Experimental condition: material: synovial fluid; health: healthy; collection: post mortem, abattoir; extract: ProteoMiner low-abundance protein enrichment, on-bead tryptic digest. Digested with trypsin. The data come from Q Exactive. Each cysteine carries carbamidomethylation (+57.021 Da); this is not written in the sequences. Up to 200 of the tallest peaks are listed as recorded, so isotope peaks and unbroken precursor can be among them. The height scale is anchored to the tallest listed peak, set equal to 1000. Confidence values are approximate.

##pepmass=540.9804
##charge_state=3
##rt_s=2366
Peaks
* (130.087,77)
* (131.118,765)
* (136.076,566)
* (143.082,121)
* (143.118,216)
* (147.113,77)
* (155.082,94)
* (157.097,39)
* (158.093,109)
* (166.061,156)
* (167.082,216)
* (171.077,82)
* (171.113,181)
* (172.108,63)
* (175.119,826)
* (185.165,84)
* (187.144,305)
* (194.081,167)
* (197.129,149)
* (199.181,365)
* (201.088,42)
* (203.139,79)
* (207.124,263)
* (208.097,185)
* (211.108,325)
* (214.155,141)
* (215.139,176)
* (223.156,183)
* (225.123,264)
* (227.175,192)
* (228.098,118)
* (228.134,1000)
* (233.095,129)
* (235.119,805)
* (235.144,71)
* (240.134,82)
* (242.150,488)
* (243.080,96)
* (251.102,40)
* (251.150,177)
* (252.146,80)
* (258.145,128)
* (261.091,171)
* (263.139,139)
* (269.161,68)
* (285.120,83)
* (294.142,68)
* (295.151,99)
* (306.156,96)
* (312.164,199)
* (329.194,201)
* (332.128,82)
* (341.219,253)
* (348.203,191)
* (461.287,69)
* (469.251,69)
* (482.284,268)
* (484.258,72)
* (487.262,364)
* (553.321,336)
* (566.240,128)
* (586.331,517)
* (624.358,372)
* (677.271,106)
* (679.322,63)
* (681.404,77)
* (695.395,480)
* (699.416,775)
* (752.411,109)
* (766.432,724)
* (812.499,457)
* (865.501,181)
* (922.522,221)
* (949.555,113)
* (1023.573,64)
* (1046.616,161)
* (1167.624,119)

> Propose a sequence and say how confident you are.
VQLLGSTGVAAAAGLHR, probability 0.99

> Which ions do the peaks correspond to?
y_1-NH3 (158.093); y_1 (175.119); b_2-NH3 (211.108); b_2 (228.134); int LGS-H2O (240.134); int LGS (258.145); y_2-NH3 (295.151); b_3 (341.219); y_7 2+ (348.203); y_4 (482.284); y_5 (553.321); y_6 (624.358); y_7 (695.395); y_8 (766.432); y_9 (865.501); y_10 (922.522); y_11 (1023.573); y_13 (1167.624)
Probably co-isolated: LQMEAPHIIVGTPGR, charge 3, m/z 540.30; its peaks: b_2 (242.150); y_3 (329.194); y_5 (487.262); y_6 (586.331); y_7 (699.416); y_8 (812.499); y_9 (949.555); y_10 (1046.616)